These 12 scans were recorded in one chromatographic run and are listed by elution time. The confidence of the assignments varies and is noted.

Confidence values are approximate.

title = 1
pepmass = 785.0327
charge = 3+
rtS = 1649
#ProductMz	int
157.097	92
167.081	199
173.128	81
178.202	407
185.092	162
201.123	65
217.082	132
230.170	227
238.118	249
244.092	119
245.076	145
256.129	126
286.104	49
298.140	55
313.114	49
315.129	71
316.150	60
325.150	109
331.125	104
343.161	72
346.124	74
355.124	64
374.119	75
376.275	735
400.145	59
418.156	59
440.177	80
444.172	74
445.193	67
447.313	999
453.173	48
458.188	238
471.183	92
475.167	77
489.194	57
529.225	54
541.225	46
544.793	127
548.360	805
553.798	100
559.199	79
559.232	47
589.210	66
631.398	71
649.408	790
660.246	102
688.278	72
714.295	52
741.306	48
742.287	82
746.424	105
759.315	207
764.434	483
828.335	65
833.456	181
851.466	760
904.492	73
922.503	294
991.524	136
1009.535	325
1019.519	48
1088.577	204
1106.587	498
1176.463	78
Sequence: VTDEENASSGADAPSASDTTAK[TMT6plex] 0.99
Organism: Mus musculus
Matched peaks:
internal-PS-CO 157.097
internal-PS-H2O 167.081
a2 173.128
internal-PS 185.092
b2 201.123
internal-TD 217.082
cleaved tag 230.170
internal-APS-H2O 238.118
internal-EN 244.092
internal-DE 245.076
internal-APS 256.129
b3-H2O 298.140
internal-ENA 315.129
b3 316.150
internal-SGAD 331.125
internal-PSAS 343.161
internal-TDE 346.124
internal-DEE 374.119
y1 376.275
internal-EENA 444.172
b4 445.193
y2 447.313
internal-PSASD 458.188
internal-TDEE 475.167
y9-H2O++ 544.793
y3 548.360
y9++ 553.798
internal-PSASDT 559.232
y4-H2O 631.398
y4 649.408
b6 688.278
b7-H2O 741.306
b7-NH3 742.287
y5-H2O 746.424
b7 759.315
y5 764.434
b8-H2O 828.335
y6-H2O 833.456
y6 851.466
y7-H2O 904.492
y7 922.503
y8-H2O 991.524
y8 1009.535
y9-H2O 1088.577
y9 1106.587
b12 1176.463

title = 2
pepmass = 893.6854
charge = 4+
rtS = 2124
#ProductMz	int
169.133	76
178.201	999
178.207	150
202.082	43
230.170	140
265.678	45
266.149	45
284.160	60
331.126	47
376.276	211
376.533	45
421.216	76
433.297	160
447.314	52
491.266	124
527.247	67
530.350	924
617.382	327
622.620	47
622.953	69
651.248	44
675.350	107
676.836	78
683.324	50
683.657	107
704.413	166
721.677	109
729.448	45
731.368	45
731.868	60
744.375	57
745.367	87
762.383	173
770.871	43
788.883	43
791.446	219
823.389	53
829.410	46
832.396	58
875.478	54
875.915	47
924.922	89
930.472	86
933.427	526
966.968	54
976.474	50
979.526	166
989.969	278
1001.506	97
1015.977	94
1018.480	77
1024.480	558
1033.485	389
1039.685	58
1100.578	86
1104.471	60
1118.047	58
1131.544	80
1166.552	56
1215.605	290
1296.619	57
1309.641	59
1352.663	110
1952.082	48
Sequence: [TMT6plex]-SSSPSSPAAVN[Deamidated]HHSSSDISPVSNESTSSSPGK[TMT6plex] isolated at M+1 0.90
Organism: Mus musculus
Matched peaks:
internal-SN 202.082
cleaved tag 230.170
y3++ 265.678
internal-SPV-H2O 266.149
internal-SPV 284.160
internal-SNE 331.126
y1 376.276
y2 433.297
b3 491.266
internal-PVSNE 527.247
y3 530.350
y4 617.382
b17+++ 622.620
b17+++ M+1 622.953
b5 675.350
b12++ 676.836
y5 704.413
b20+++ 721.677
b6-H2O 744.375
b13++ 745.367
b6 762.383
y29++++ 770.871
b14++ 788.883
y6 791.446
b15-H2O++ 823.389
b15++ 832.396
b16++ 875.915
b8 930.472
b17++ 933.427
y8 979.526
b18++ 989.969
b9 1001.506
b19-H2O++ 1024.480
b19++ 1033.485
b10 1100.578
b21++ 1131.544
b22-NH3++ 1166.552
b11 1215.605
y11 1309.641
b12 1352.663

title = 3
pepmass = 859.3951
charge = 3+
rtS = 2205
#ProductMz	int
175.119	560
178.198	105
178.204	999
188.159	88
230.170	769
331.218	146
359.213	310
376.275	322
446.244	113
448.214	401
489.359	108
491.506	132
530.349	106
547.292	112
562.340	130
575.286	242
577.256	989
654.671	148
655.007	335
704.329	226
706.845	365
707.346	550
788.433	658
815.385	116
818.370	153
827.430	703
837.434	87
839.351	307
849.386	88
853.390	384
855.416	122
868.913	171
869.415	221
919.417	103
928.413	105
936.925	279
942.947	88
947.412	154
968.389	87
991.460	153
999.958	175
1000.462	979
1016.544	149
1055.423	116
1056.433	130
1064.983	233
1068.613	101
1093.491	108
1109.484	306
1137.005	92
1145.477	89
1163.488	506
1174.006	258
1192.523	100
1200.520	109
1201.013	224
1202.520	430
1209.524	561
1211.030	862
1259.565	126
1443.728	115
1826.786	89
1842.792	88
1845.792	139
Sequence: [TMT6plex]-ESEENETDK[TMT6plex]SEFDEGSER isolated at M+1 0.99
Organism: Mus musculus
Matched peaks:
y1 175.119
cleaved tag 230.170
a1 331.218
b1 359.213
b2 446.244
y4 448.214
a3 547.292
b3 575.286
y5 577.256
b4 704.329
y10++ 706.845
y10++ M+1 707.346
b5 818.370
y7 839.351
precursor-NH3+++ 853.390
b11++ 868.913
b11++ M+1 869.415
a6 919.417
b6 947.412
y8 968.389
b13++ 999.958
b13++ M+1 1000.462
y9 1055.423
y9 M+1 1056.433
b8-H2O 1145.477
b8 1163.488
b17-NH3++ 1192.523

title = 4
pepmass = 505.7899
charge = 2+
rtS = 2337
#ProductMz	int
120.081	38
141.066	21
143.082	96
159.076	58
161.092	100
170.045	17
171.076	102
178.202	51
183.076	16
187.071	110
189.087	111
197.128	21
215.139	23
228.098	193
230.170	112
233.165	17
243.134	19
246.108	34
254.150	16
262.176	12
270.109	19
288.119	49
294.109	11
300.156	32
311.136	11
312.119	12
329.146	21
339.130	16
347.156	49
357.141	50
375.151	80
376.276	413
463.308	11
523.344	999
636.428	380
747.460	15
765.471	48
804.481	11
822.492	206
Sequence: STGEIFK[TMT6plex] 0.99
Organism: Mus musculus
Matched peaks:
imm. F 120.081
internal-TG-H2O 141.066
internal-TG 159.076
a2 161.092
b2-H2O 171.076
internal-GE 187.071
b2 189.087
internal-EI-CO 215.139
b3-H2O 228.098
cleaved tag 230.170
internal-EI 243.134
b3 246.108
internal-TGE-H2O 270.109
internal-TGE 288.119
internal-GEI 300.156
a4 347.156
b4-H2O 357.141
b4 375.151
y1 376.276
y2 523.344
y3 636.428
y4-H2O 747.460
y4 765.471
y5-H2O 804.481
y5 822.492

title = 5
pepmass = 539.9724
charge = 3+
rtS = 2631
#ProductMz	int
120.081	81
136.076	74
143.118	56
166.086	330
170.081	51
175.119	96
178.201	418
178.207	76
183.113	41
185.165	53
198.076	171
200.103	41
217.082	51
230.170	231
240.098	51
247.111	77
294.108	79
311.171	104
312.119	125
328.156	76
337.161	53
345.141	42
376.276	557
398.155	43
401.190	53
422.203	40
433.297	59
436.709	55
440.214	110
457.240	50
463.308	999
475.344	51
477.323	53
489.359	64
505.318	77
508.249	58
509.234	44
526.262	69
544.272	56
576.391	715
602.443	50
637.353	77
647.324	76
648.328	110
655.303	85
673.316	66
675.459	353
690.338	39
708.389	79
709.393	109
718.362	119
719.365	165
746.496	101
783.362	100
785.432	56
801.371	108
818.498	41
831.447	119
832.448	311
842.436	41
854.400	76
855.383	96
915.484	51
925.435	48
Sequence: QGGITSEQAAVISK[TMT6plex] 0.99
Matched peaks:
internal-QA 200.103
internal-SE 217.082
cleaved tag 230.170
internal-SEQ 345.141
y1 376.276
b5-NH3 440.214
b5 457.240
y2 463.308
b6-H2O 526.262
b6 544.272
y3 576.391
b7-H2O 655.303
b7 673.316
y4 675.459
y5 746.496
b8-H2O 783.362
b8 801.371
b9-H2O 854.400
b9-NH3 855.383
b10-H2O 925.435

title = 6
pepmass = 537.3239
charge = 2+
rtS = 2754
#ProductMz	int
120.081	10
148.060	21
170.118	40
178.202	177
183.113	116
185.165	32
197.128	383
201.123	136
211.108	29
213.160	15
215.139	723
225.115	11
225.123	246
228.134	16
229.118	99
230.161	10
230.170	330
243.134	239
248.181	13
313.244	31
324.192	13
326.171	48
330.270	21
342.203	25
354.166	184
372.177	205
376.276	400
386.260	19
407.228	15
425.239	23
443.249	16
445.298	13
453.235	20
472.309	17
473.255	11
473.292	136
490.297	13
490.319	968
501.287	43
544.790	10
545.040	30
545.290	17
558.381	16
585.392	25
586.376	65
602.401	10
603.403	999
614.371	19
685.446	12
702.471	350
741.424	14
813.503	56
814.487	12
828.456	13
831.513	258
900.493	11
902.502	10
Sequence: EIEVLNK[TMT6plex] 0.99
Organism: Mus musculus
Matched peaks:
internal-VL-CO 185.165
internal-EV-CO 201.123
internal-EV-H2O 211.108
internal-VL 213.160
a2 215.139
b2-H2O 225.123
internal-LN 228.134
internal-EV 229.118
cleaved tag 230.170
b2 243.134
internal-IEV-H2O 324.192
internal-IEV 342.203
b3-H2O 354.166
b3 372.177
y1 376.276
b4-H2O 453.235
y2-H2O 472.309
y2-NH3 473.292
y2 490.319
y3-H2O 585.392
y3-NH3 586.376
y3 603.403
y4-NH3 685.446
y4 702.471
y5-H2O 813.503
y5-NH3 814.487
y5 831.513

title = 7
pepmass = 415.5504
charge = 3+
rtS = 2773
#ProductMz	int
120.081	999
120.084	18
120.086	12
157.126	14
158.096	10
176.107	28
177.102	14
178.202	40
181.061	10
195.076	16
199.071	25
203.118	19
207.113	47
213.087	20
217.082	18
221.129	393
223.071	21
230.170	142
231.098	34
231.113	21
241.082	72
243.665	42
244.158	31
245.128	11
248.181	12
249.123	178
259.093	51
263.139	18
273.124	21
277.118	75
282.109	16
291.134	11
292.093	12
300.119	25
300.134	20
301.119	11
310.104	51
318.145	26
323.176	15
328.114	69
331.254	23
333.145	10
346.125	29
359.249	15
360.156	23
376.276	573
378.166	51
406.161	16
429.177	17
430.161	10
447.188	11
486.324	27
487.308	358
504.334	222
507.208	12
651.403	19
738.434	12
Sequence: TFEESFQK[TMT6plex] 0.99
Organism: Mus musculus
Matched peaks:
imm. F 120.081
internal-ES-H2O 199.071
internal-ES 217.082
a2 221.129
cleaved tag 230.170
internal-EE-CO 231.098
b2-H2O 231.113
internal-EE-H2O 241.082
y2-NH3++ 244.158
b2 249.123
internal-EE 259.093
internal-FE 277.118
internal-EES-H2O 328.114
internal-EES 346.125
y1-NH3 359.249
b3-H2O 360.156
y1 376.276
b3 378.166
internal-FEE 406.161
y2-H2O 486.324
y2-NH3 487.308
y2 504.334
b4 507.208
y3 651.403
y4 738.434

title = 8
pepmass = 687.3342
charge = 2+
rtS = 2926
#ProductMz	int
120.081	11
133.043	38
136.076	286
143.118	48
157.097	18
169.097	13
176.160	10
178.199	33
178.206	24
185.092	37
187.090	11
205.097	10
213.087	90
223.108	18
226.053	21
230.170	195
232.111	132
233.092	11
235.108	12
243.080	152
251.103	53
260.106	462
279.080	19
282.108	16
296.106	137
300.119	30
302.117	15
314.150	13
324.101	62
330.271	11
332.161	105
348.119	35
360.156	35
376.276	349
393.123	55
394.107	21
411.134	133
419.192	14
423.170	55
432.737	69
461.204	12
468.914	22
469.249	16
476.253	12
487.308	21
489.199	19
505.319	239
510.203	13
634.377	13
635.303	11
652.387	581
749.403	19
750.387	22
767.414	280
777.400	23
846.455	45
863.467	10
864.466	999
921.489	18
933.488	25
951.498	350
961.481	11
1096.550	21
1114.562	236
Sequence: VC[Carbamidomethyl]YSPDFEK[TMT6plex] 0.99
Matched peaks:
imm. F 120.081
imm. C(cam) 133.043
imm. Y 136.076
internal-SP-CO 157.097
internal-SP 185.092
internal-PD 213.087
internal-YS-CO 223.108
cleaved tag 230.170
a2 232.111
internal-YS-H2O 233.092
internal-YS 251.103
b2 260.106
internal-SPD-H2O 282.108
internal-C[Carbamidomethyl]Y-CO 296.106
internal-SPD 300.119
internal-C[Carbamidomethyl]Y 324.101
internal-PDF 360.156
y1 376.276
internal-C[Carbamidomethyl]YS-H2O 393.123
internal-C[Carbamidomethyl]YS 411.134
b3 423.170
y5++ 432.737
y6++ 476.253
y2-H2O 487.308
internal-PDFE 489.199
y2 505.319
b4 510.203
y3-H2O 634.377
y3 652.387
y4-H2O 749.403
y4-NH3 750.387
y4 767.414
y5-H2O 846.455
y5 864.466
y6-H2O 933.488
y6 951.498
y7-H2O 1096.550
y7 1114.562

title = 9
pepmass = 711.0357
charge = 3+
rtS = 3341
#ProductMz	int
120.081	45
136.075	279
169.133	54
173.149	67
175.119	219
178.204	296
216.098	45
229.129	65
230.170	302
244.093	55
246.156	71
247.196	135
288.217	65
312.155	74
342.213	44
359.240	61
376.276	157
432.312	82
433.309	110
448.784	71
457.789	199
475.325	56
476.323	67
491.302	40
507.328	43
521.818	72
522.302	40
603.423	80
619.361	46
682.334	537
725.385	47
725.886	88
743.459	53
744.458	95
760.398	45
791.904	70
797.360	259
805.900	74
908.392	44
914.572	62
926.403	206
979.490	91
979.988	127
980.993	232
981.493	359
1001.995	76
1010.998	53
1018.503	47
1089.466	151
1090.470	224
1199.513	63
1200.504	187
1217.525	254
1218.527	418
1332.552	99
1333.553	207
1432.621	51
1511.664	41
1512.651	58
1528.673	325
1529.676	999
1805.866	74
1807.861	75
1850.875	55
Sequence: [TMT6plex]-K[TMT6plex]P[Oxidation]VDQYEDC[Carbamidomethyl]YLAR 0.75; alternatively anything else 0.25
Matched peaks:
imm. Y 136.075
y1 175.119
y2-NH3 229.129
cleaved tag 230.170
y2 246.156
y3-NH3 342.213
y3 359.240
b4-H2O++ 448.784
b4++ 457.789
b5++ 521.818
y4 522.302
y5 682.334
b8++ 725.385
y6 797.360
y7-H2O 908.392
b4 914.572
y7 926.403
y8 1089.466
y9-H2O 1199.513
y9-NH3 1200.504
y9 1217.525
y10 1332.552

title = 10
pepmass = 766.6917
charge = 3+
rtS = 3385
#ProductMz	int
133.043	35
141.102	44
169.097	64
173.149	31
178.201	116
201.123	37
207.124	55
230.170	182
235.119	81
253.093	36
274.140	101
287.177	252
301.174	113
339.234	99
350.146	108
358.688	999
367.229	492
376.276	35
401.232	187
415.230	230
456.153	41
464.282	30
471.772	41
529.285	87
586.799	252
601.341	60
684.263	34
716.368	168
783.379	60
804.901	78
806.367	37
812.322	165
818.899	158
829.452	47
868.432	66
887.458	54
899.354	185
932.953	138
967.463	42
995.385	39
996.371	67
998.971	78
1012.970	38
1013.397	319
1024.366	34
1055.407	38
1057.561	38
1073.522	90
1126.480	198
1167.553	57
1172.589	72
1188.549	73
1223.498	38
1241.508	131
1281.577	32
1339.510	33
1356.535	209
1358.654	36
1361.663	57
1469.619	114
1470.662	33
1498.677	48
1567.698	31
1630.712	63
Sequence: no confident match

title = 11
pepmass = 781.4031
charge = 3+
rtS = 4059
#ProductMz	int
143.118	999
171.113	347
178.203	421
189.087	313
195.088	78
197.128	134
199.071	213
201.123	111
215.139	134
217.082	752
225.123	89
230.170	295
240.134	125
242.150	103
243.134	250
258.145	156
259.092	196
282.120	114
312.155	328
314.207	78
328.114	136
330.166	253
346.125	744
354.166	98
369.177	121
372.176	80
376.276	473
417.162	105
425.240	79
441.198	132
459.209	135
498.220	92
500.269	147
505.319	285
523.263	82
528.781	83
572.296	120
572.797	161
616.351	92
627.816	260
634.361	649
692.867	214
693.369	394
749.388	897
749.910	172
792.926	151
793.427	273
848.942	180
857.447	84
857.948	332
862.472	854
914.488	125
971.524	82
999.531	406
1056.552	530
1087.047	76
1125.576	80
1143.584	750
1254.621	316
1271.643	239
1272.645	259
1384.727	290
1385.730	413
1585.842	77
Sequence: AVSEEIESILQSGHLDEEK[TMT6plex] 0.99
Organism: Mus musculus
Matched peaks:
a2 143.118
b2 171.113
internal-SE-CO 189.087
internal-GH 195.088
internal-SE-H2O 199.071
internal-SI 201.123
internal-EI-CO 215.139
internal-SE 217.082
internal-EI-H2O 225.123
cleaved tag 230.170
b3-H2O 240.134
internal-LQ 242.150
internal-EI 243.134
b3 258.145
internal-EE 259.092
internal-SGH 282.120
internal-IES-H2O 312.155
internal-SIL 314.207
internal-SEE-H2O 328.114
internal-IES 330.166
internal-SEE 346.125
internal-EEI-H2O 354.166
b4-H2O 369.177
internal-EEI 372.176
y1 376.276
internal-SEEI 459.209
b5-H2O 498.220
y6++ 500.269
y2 505.319
y7++ 528.781
y8++ 572.296
y8++ M+1 572.797
y3-H2O 616.351
y9-NH3++ 627.816
y3 634.361
y10++ 692.867
y4 749.388
y12++ 792.926
y12++ M+1 793.427
y13++ 857.447
y5 862.472
y6 999.531
y7 1056.552
y8-H2O 1125.576
y8 1143.584
y9-NH3 1254.621
y9 1271.643
y9 M+1 1272.645
y10 1384.727
y10 M+1 1385.730

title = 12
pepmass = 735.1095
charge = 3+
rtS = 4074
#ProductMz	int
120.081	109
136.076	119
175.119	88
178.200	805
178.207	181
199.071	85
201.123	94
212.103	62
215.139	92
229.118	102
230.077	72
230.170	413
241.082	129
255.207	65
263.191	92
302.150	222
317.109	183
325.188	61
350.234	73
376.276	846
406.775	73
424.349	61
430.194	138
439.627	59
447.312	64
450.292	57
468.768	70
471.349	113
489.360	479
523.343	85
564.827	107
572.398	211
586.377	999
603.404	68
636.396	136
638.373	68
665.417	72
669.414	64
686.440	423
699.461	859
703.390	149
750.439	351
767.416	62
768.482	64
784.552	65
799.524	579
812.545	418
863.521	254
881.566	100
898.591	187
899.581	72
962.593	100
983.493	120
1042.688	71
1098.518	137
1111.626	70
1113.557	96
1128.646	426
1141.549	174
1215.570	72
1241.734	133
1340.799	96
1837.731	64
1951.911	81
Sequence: K[TMT6plex]LDILSNDLVINM[Oxidation]LK[TMT6plex] 0.95
Matched peaks:
internal-LS 201.123
internal-LD 229.118
internal-ND 230.077
cleaved tag 230.170
internal-SND 317.109
b4++ 350.234
y1 376.276
b5++ 406.775
internal-LSND 430.194
b6++ 450.292
b2 471.349
y2 489.360
b8++ 564.827
y3-CH4SO 572.398
b3 586.377
y3 636.396
y4-CH4SO 686.440
b4 699.461
y4 750.439
a5 784.552
y5-CH4SO 799.524
b5 812.545
y5 863.521
b6-H2O 881.566
y6-CH4SO 898.591
b6 899.581
y6 962.593
b8-NH3 1111.626
b8 1128.646
b9 1241.734
b10 1340.799

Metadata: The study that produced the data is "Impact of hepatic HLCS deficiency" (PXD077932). The sample originates from Mus musculus. Conditions of this sample: run type: fraction series; material: liver; genotype: Hlcs floxed; time: 24 h fasted; tmt mix: eGFP-injected control and iCre-injected Hlcs liver knockout; fraction: 22. Protease: trypsin. Acquisition: HCD on Orbitrap Fusion Lumos.